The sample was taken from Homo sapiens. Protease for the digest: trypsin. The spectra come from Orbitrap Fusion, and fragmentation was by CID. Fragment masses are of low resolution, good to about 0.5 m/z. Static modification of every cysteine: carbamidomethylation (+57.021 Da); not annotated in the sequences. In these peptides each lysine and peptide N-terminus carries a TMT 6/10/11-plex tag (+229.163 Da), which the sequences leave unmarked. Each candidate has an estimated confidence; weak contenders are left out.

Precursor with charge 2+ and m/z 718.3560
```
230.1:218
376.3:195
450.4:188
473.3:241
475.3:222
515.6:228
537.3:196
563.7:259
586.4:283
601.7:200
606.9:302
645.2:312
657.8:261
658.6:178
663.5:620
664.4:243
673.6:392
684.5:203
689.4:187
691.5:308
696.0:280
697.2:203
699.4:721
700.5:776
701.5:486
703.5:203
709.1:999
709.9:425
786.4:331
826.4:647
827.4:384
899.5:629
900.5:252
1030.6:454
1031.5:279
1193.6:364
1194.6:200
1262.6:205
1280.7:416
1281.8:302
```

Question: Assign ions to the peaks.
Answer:
m/z 537.3: y4
m/z 786.4: b5
m/z 899.5: b6 +L
m/z 1030.6: b7 +M
m/z 1193.6: b8 +Y
m/z 1280.7: b9 +S
m/z 1262.6: b9-H2O
m/z 709.1: precursor-H2O^2
m/z 900.5: b6+i
m/z 1031.5: b7+i
m/z 1194.6: b8+i
m/z 1281.8: b9+i

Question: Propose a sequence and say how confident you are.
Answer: ADQELLMYSH, probability 99%

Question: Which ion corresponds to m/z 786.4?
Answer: m/z 786.4: b5, the first 5 residues (ADQEL), charge 1+.

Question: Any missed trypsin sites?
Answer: No missed sites.